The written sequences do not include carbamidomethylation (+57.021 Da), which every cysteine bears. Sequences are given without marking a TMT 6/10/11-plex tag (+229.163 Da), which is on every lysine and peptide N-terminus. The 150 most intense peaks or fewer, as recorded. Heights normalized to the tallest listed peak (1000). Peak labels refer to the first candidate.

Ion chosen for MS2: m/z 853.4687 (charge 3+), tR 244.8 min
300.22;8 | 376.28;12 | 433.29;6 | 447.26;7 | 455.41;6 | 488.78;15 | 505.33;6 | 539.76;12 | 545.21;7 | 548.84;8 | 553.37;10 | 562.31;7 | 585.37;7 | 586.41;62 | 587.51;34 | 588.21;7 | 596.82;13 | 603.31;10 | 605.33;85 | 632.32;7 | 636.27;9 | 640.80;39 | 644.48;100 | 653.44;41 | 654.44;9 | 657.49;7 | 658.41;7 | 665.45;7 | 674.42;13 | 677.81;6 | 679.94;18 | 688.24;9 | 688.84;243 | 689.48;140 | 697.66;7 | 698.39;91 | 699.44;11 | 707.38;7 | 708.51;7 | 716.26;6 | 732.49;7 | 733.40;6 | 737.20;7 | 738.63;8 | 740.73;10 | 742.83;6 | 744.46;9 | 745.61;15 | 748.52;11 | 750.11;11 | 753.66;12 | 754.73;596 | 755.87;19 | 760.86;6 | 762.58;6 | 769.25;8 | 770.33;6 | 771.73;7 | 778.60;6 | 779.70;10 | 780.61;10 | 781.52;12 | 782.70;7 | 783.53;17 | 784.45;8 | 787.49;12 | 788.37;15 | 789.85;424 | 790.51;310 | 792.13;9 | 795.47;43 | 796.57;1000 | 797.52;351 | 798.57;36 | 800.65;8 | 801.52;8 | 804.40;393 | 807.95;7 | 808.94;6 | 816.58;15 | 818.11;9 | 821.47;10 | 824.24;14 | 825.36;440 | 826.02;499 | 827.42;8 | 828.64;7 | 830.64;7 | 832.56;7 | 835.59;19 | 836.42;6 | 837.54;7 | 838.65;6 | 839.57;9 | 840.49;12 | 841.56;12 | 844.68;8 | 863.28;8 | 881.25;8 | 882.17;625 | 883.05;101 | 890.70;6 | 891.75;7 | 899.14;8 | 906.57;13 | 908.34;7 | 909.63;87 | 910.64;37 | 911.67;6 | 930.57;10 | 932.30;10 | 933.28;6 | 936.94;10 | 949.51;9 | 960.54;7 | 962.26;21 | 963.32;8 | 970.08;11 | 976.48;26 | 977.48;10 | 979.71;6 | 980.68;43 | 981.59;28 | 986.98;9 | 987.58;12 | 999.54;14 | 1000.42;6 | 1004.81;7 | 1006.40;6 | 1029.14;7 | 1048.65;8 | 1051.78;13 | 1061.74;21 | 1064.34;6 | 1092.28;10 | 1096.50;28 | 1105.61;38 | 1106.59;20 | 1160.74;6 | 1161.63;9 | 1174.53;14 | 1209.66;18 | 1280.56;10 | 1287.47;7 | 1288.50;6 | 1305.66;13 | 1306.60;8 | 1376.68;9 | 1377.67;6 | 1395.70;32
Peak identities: 796.57: y5, 882.17: b15++, 754.73: b12++, 825.36: b14++, 789.85: b13++, 797.52: y5 iso1, 688.84: b11++, 644.48: b10-H2O++, 909.63: y6, 586.41: y3, 980.68: y7, 653.44: b10++, 1105.61: b8, 910.64: y6 iso1, 981.59: y7 iso1, 976.48: b7, 1106.59: b8 iso1, 977.48: b7 iso1
ID: GTDECAIESIAMAAIPIPKL, probability 90%
Modified residues: only the fixed ones; Precursor mass error: -2.3 ppm; Cleavages seen: 9 of 19; Measured neutral mass: 2557.384 Da; Order not shown by the fragments: G1-I7, S9-I10, P16-I17, P18-L20

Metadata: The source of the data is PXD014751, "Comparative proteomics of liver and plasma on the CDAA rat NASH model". The biological material was derived from Rattus norvegicus. Sample details: strain: Han Wistar (RjHan:WI); time: 12 weeks on diet; diet: CDAA and CSAA animals mixed in one TMT plex. The sample was digested using trypsin. Tandem mass spectra were obtained on Orbitrap Fusion Lumos by means of CID fragmentation. Fragment m/z values are accurate only to about 0.5.